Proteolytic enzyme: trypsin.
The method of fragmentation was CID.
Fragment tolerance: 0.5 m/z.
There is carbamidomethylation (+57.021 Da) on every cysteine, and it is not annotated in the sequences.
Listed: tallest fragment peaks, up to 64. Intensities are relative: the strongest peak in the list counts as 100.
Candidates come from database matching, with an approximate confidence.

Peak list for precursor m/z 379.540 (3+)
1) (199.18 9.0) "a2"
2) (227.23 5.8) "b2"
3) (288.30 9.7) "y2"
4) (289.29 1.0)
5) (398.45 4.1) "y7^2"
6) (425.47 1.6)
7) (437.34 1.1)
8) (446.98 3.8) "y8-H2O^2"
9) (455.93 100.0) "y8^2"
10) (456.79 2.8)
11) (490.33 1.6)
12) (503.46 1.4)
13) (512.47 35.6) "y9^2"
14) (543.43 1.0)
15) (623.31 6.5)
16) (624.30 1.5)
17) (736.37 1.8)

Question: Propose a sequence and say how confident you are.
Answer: ILDAPHSDLR
Confidence in the match: secure, 99%

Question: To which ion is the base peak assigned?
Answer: m/z 455.93 represents y8^2, namely the last 8 residues (DAPHSDLR), charge 2+.